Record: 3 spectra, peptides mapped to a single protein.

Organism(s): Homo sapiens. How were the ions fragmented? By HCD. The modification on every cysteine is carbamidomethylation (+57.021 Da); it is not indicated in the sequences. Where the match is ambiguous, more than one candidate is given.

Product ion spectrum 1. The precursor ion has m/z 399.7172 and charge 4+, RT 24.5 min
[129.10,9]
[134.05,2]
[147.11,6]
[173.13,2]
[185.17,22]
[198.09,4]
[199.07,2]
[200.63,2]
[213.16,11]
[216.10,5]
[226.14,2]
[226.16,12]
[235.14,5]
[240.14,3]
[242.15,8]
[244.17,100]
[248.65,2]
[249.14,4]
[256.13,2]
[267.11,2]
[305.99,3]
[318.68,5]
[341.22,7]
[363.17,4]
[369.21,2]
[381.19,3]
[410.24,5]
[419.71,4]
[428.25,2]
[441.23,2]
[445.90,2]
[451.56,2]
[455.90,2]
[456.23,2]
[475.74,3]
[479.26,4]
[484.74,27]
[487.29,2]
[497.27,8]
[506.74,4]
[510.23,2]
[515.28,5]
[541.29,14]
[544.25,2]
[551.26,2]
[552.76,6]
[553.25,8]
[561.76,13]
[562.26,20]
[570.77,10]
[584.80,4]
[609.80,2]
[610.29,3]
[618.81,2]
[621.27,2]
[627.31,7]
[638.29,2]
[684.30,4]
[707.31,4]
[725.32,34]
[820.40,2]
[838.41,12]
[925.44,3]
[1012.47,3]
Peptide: VLQSSLSQEHKDPK
ID confidence: near certain
Fragment assignments:
129.10,y1-H2O
147.11,y1
185.17,a2
198.09,int(QS-H2O)
213.16,b2
216.10,int(QS)
226.16,y2-H2O
235.14,y4-H2O++
242.15,int(LQ)
244.17,y2
267.11,int(EH)
341.22,b3
381.19,int(HKD)
410.24,b4-H2O
428.25,b4
441.23,y7++
451.56,b12+++
475.74,y8-H2O++
484.74,y8++
487.29,y4
497.27,b5-H2O
510.23,int(EHKD)
515.28,b5
541.29,y9++
584.80,y10++

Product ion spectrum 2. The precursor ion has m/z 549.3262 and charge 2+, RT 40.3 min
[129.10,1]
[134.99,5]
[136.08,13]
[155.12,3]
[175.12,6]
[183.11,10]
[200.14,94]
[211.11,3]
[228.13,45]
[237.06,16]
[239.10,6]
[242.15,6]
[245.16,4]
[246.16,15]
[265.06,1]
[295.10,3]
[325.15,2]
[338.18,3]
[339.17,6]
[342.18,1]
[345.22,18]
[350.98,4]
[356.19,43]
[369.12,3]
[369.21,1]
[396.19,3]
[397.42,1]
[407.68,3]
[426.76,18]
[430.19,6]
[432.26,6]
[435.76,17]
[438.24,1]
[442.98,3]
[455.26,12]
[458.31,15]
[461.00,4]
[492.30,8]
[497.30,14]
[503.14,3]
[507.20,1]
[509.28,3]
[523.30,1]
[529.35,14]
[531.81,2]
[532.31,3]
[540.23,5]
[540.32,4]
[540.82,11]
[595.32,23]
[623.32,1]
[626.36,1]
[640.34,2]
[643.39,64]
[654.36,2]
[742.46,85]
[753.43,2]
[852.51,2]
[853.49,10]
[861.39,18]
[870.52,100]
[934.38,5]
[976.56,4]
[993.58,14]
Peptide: NLQVNALVAR
ID confidence: near certain
Fragment assignments:
175.12,y1
200.14,a2
211.11,b2-NH3
228.13,b2
242.15,int(LQ)
246.16,y2
338.18,b3-H2O
339.17,b3-NH3
342.18,int(QVN)
345.22,y3
356.19,b3
435.76,y8++
438.24,b4-NH3
455.26,b4
458.31,y4
492.30,y9++
529.35,y5
540.32,p-H2O++
540.82,p-NH3++
623.32,b6-NH3
626.36,y6-NH3
640.34,b6
643.39,y6
742.46,y7
753.43,b7
853.49,y8-NH3
870.52,y8

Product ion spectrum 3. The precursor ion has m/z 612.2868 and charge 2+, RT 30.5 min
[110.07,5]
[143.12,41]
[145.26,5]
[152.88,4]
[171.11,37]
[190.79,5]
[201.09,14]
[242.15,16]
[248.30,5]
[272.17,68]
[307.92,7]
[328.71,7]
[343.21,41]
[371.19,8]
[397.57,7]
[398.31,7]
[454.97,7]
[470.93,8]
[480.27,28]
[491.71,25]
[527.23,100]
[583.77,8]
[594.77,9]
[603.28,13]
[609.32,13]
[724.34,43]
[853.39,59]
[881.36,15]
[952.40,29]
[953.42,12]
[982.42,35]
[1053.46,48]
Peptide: GLAEEDEHAPR
ID confidence: near certain
Fragment assignments:
110.07,immonium H
143.12,a2
171.11,b2
201.09,int(AE)
242.15,b3
272.17,y2
343.21,y3
371.19,b4
480.27,y4
491.71,y8++
527.23,y9++
583.77,y10++
603.28,p-H2O++
609.32,y5
724.34,y6
853.39,y7
881.36,b8
952.40,b9
982.42,y8
1053.46,y9

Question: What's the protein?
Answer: DNA-binding protein RFX5 (RFX5, P48382).

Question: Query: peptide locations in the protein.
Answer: GLAEEDEHAPR (250-260), NLQVNALVAR (319-328), VLQSSLSQEHKDPK (599-612).

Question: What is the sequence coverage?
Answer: 6% of the sequence (35 out of 616 residues).